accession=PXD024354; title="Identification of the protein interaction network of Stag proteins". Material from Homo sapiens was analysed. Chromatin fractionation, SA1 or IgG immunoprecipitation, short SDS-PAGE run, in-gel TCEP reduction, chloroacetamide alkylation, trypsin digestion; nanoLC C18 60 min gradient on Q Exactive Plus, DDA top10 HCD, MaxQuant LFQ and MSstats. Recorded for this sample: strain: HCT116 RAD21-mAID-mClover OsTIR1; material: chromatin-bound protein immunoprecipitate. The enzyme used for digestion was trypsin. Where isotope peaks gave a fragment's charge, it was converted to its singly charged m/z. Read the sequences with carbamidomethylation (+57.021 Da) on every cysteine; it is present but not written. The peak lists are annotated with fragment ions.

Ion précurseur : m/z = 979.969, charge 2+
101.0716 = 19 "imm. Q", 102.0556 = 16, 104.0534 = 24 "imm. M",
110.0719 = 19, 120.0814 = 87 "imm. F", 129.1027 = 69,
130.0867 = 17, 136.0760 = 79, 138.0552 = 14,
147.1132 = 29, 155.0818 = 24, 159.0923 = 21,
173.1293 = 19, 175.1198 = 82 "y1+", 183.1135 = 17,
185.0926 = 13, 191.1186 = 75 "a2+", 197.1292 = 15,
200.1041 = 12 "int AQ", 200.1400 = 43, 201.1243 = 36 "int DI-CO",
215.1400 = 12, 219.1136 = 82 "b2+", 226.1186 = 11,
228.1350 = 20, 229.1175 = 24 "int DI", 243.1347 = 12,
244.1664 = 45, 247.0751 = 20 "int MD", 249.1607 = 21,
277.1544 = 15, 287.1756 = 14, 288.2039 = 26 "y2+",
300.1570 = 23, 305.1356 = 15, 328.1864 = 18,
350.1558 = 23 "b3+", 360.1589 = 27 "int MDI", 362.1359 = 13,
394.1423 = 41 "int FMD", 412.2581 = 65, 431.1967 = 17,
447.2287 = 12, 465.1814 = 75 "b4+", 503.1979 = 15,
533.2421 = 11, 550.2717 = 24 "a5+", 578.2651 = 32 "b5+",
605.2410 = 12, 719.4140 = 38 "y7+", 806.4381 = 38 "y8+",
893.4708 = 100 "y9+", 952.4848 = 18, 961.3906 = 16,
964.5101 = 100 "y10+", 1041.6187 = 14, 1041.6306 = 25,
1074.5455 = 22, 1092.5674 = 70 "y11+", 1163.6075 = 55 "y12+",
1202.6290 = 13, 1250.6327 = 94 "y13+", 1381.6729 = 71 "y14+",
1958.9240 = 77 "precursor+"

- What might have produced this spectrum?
  AFMDIMSAQASSGSTSVLR (secure)

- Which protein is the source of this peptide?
  RRP12-like protein (RRP12, Q5JTH9), residues 193 to 211.

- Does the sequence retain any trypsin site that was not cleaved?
  The peptide contains none.

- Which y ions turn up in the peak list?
  y1, y2, y7, y8, y9, y10, y11, y12, y13 and y14.

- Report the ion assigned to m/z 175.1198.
  The signal at m/z 175.1198 is annotated y1+: the last residue (R), charge 1+.